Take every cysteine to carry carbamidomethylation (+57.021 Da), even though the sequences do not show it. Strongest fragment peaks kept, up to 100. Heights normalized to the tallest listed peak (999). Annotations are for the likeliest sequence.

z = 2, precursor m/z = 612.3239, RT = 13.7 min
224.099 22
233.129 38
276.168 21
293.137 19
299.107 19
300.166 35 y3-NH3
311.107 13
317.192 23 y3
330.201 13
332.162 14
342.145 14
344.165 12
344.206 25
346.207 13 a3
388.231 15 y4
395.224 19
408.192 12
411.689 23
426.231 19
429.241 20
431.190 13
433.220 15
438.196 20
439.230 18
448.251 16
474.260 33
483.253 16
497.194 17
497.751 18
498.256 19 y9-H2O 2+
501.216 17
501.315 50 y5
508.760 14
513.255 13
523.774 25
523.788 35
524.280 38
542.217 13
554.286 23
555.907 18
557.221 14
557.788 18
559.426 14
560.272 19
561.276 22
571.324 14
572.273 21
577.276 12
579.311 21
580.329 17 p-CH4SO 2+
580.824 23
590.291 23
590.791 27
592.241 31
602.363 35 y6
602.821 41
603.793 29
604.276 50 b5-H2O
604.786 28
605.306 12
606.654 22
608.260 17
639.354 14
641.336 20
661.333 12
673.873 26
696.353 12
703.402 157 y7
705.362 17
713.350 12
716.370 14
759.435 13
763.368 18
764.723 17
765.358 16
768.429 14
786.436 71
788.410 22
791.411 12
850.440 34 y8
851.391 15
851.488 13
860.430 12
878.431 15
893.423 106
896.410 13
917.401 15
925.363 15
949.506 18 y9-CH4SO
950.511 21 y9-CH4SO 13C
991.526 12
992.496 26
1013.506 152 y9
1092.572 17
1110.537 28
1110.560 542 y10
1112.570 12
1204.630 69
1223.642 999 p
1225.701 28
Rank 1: IPYM[Oxidation]TTIAAAR (very strong)
Mods: oxidation on M4
Error: -3.9 ppm
Share of listed intensity explained: 55%
Bond coverage: 8 of 10
Measured neutral mass: 1222.633 Da
Residues whose order the peaks leave open: A9-R11

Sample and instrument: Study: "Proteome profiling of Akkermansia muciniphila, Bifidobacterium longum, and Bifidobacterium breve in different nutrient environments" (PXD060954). The origin of the sample is Akkermansia muciniphila ATCC BAA-835. Experimental condition: strain: ATCC BAA-835; treatment: monoculture; medium: BHI base medium; material: cell pellet; time: 24 h. Cleaved with trypsin. Data were collected on timsTOF Pro.